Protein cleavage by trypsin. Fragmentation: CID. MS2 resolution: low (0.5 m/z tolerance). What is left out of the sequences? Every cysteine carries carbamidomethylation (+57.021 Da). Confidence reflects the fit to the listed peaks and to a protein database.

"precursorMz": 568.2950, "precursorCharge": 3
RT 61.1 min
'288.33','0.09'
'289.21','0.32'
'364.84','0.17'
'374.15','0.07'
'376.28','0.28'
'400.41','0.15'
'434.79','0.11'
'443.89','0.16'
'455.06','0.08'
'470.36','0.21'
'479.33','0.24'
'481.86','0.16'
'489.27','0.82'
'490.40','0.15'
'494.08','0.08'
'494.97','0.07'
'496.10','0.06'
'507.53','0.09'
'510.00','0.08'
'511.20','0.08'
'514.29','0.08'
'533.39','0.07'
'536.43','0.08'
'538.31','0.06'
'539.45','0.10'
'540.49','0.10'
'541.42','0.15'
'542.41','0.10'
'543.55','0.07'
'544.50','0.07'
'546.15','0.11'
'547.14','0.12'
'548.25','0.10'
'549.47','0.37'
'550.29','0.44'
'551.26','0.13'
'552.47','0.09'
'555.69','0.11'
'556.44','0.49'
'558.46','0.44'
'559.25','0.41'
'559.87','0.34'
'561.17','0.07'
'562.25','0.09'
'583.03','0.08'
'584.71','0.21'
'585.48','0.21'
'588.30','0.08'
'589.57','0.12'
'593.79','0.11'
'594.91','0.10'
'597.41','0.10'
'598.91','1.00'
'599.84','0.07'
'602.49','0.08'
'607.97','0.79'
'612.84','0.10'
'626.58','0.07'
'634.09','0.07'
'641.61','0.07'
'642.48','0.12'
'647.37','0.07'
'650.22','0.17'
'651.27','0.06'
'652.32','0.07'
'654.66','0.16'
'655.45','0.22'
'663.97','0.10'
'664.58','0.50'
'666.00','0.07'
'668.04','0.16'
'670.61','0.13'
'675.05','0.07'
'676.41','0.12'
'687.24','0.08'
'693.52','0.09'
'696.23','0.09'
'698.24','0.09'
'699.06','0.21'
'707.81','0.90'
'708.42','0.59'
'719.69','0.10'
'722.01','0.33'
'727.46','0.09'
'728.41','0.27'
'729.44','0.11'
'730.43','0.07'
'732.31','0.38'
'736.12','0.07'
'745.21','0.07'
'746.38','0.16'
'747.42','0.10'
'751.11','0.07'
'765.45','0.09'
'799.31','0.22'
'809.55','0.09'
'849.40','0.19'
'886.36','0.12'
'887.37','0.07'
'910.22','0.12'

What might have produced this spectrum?
1. SDRPELTSAGTVISGGR (secure)

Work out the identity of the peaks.
289.21 y3, 376.28 y4, 489.27 y5, 588.30 y6, 746.38 y8, 559.87 y12++, 751.11 y15++, 479.33 b9++, 558.46 b11++, 607.97 b12++, 664.58 b13++, 707.81 b14++, 549.47 b11-H2O++, 598.91 b12-H2O++, 400.41 b7++ or y9-H2O++, 443.89 b8++ or y10-H2O++, 490.40 y5 isotope, 747.42 y8 isotope

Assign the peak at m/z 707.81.
The peak at m/z 707.81 is b14++: the first 14 residues (SDRPELTSAGTVIS), charge 2+.